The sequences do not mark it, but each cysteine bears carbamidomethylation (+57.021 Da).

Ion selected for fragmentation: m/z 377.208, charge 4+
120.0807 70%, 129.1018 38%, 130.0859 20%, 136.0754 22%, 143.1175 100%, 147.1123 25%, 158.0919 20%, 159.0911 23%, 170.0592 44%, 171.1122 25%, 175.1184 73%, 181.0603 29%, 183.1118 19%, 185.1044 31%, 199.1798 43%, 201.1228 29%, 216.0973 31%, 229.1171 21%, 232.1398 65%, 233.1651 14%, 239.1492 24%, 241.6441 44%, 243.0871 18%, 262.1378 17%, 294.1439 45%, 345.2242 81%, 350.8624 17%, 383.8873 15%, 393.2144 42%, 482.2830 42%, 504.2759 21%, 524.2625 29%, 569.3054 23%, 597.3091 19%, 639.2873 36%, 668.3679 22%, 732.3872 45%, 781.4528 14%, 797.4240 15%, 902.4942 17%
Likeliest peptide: ENLVRPSLDHLGR
Reliability: very high
Also possible: nothing close
PTMs: none; Formula: C64H108N22O20; Calculated mass: 1504.8110 Da; Explained intensity: 32%; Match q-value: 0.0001; Protein: SR-related and CTD-associated factor 8 (Scaf8, Q6DID3); Species: Mus musculus
Fragment annotation:
120.0807 70% none, 129.1018 38% none, 130.0859 20% none, 136.0754 22% none, 143.1175 100% none, 147.1123 25% none, 158.0919 20% y(1)-NH3, 159.0911 23% none, 170.0592 44% none, 171.1122 25% none, 175.1184 73% y(1), 181.0603 29% none, 183.1118 19% none, 185.1044 31% none, 199.1798 43% none, 201.1228 29% none, 216.0973 31% a(2), 229.1171 21% none, 232.1398 65% y(2), 233.1651 14% none, 239.1492 24% none, 241.6441 44% y(4)(2+), 243.0871 18% none, 262.1378 17% none, 294.1439 45% none, 345.2242 81% y(3), 350.8624 17% y(9)(3+), 383.8873 15% y(10)(3+), 393.2144 42% none, 482.2830 42% y(4), 504.2759 21% none, 524.2625 29% none, 569.3054 23% none, 597.3091 19% y(5), 639.2873 36% none, 668.3679 22% none, 732.3872 45% none, 781.4528 14% none, 797.4240 15% y(7), 902.4942 17% none

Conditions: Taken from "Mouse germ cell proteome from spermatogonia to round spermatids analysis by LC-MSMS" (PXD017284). Organism of origin: Mus musculus. The sample: material: male germ cells; fraction: fraction 3. Cleavage enzyme: trypsin. Instrument: Q Exactive HF (fragmentation by HCD).